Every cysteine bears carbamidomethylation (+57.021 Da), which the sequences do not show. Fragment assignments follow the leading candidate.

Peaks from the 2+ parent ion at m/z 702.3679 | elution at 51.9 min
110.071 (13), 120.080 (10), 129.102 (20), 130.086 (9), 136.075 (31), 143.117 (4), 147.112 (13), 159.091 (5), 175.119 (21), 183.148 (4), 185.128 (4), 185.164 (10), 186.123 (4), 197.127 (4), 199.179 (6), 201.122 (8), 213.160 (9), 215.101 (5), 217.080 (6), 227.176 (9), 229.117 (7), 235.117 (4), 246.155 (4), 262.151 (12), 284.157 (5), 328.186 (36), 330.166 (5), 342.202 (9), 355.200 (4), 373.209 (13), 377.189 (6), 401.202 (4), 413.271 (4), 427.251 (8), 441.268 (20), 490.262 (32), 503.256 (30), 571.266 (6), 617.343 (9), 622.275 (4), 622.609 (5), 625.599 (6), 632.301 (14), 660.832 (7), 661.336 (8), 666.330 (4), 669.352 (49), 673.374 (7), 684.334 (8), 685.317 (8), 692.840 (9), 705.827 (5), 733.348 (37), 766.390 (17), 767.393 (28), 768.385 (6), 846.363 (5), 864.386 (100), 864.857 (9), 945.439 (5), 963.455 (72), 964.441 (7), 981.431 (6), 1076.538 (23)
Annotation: y1 +R at 175.119, y5 at 503.256, y6 +E at 632.301, y7 +T at 733.348, y8 +M at 864.386, y9 +V at 963.455, y10 +L at 1076.538, b2 +VD at 215.101, b3 +I at 328.186, b4 +L at 441.268, y9-H2O at 945.439, int. LV-CO at 185.164, int. IL-CO at 199.179, int. DI-CO at 201.122, int. LV at 213.160, int. IL at 227.176, int. DI at 229.117, int. DIL at 342.202
Leading candidate: VDILVMTEPSSGR (highly likely, 90%)
Formula: C59H102N16O21S
Monoisotopic mass: 1402.7126 Da
Error: +6.1 ppm
Bonds covered: 8 of 12
Protein match: Membrane-associated phosphatidylinositol transfer protein 3 (Pitpnm3, Q3UHE1)
Neutral mass: 1402.721 Da

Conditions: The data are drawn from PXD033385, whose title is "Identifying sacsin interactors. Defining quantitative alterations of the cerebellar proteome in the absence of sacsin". Organisms in this study: Homo sapiens and Mus musculus. Experimental condition: strain: C57BL/6; material: cerebellum; genotype: Sacs knockout; extract: whole tissue lysate (8 M urea); method: Orbitrap Exploris 480. The protein sample was treated with trypsin for digestion. The peptide ions were fragmented by HCD.